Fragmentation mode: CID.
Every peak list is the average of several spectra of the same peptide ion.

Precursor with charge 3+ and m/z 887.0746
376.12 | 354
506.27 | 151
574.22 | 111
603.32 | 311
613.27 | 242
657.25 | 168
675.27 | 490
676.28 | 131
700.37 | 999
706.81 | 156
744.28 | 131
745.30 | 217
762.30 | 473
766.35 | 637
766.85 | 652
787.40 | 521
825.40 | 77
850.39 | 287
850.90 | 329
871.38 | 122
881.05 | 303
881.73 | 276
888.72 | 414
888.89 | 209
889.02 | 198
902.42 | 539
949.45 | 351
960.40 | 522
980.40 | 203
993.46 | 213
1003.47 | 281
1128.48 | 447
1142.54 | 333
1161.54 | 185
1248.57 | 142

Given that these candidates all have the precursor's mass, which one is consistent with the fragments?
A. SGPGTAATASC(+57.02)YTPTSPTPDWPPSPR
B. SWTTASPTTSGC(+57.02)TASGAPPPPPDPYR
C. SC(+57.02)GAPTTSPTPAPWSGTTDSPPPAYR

Option C: SC(+57.02)GAPTTSPTPAPWSGTTDSPPPAYR.

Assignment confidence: very strong
Assignments:
y4 506.27
y5 603.32
y6 700.37
y7 787.40
y8 902.42
y9 1003.47
y11 1161.54
y12 1248.57
y14(2+) 766.35
y16(2+) 850.39
y18(2+) 949.45
y22(2+) 1142.54
b4 376.12
b6 574.22
b7 675.27
b8 762.30
b10 960.40
b12 1128.48
b7-H2O 657.25
b8-H2O 744.28
parent-H2O(3+) 881.05
b7 isotope 676.28
y14(2+) isotope 766.85
y16(2+) isotope 850.90